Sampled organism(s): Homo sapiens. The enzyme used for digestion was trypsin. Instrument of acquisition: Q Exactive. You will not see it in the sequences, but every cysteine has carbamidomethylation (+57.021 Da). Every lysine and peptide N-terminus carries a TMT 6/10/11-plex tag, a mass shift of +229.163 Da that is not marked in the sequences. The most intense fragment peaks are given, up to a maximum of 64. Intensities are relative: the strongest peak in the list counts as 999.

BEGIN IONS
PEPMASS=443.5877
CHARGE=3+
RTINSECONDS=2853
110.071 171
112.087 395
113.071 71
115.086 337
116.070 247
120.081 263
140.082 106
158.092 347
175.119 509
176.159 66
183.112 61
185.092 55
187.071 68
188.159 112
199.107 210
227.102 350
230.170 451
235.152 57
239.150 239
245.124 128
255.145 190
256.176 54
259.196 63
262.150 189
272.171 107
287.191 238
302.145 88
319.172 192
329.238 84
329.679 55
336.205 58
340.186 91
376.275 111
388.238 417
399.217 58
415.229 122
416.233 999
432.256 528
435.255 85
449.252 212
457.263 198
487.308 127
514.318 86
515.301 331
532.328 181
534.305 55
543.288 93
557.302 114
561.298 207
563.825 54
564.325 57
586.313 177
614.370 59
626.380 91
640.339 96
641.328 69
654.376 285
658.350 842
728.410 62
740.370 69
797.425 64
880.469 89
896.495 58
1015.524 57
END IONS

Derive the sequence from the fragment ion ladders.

In neutral form, the 3+ precursor at m/z 443.5877 has a mass of 1327.741 Da.

Starting from water plus a proton (19.018), the y series reads from the C-terminus:
y1 175.119: +156.101 = R
y2 262.150: +87.031 = S
y3 319.172: +57.022 = G
y4 432.256: +113.084 = L/I
y5 561.298: +129.042 = E
y6 658.350: +97.052 = P
Step from the final y ion to the whole peptide (MH+): 670.40 = a gap (residues unknown)

b series, N-terminal end first, starting from the mass of a proton (1.007):
b1 287.191: +286.184 = G with the terminal +229.16
b2 416.233: +129.042 = E
b3 515.301: +99.068 = V

Given the precursor mass, the b ion at 515.301 and the y ion at 658.350 break bonds that are 156.10 apart: R

The matched peptide reads GEVRPELGSR and has a calculated mass of 1327.741 Da. Caveat: nothing in these steps tells L from I.

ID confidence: 99%
Identified fragments: 175.119 -> y1; 262.150 -> y2; 319.172 -> y3; 432.256 -> y4; 561.298 -> y5; 658.350 -> y6; 329.679 -> y6 2+; 457.263 -> y8 2+; 287.191 -> b1; 416.233 -> b2; 515.301 -> b3; 336.205 -> b4 2+; 449.252 -> b6 2+; 534.305 -> b8 2+; 158.092 -> y1-NH3; 245.124 -> y2-NH3; 302.145 -> y3-NH3; 415.229 -> y4-NH3; 543.288 -> y5-H2O; 640.339 -> y6-H2O; 641.328 -> y6-NH3; 797.425 -> y7-NH3; 399.217 -> y7-NH3 2+; 896.495 -> y8-NH3; 654.376 -> b4-NH3; 880.469 -> b6-NH3; 259.196 -> a1; 388.238 -> a2; 487.308 -> a3; 199.107 -> int(PE-CO); 227.102 -> int(PE); 256.176 -> int(VR); 340.186 -> int(PEL); 112.087 -> imm R-NH3; 230.170 -> cleaved tag